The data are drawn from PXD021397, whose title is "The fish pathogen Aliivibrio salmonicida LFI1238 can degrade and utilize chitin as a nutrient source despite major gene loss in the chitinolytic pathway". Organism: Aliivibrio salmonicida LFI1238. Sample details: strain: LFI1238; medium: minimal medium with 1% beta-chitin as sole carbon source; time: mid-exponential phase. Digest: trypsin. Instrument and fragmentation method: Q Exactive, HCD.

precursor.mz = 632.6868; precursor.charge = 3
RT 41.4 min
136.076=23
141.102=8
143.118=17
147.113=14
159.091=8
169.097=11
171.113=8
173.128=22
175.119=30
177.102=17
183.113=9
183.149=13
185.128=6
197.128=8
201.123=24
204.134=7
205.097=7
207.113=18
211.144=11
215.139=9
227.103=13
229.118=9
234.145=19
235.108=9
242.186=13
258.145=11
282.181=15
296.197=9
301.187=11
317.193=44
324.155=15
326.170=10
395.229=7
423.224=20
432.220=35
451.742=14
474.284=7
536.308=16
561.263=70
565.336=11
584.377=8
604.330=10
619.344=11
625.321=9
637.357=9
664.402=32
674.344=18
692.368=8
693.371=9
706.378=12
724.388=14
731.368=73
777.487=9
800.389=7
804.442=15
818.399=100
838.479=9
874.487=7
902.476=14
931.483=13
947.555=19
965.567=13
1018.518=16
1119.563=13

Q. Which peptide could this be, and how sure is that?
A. KIPPEVLTSLSGIEDAAR 99%

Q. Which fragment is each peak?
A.
  818.40 y8
  731.37 y7
  561.26 y5
  317.19 y3
  432.22 y4
  664.40 b6
  175.12 y1
  201.12 int. SL
  173.13 int. SL-28
  423.22 int. PPEV
  947.56 b9-18
  674.34 y6
  143.12 int. GI-28
  536.31 int. PPEVL
  1018.52 y10
  324.16 int. PPE
  965.57 b9
  183.15 int. IP-28
  931.48 y9
  227.10 int. PE
  242.19 b2
  1119.56 y11
  565.34 b5
  258.15 int. LSG
  211.14 int. IP
  326.17 int. PEV
  183.11 int. SL-18
  215.14 int. LT
  777.49 b7
  637.36 int. PPEVLT
  229.12 int. EV
  171.11 int. GI
  197.13 int. LT-18
  800.39 y8-18
  474.28 b9-18^2

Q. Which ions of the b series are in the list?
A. b2, b5, b6, b7 and b9.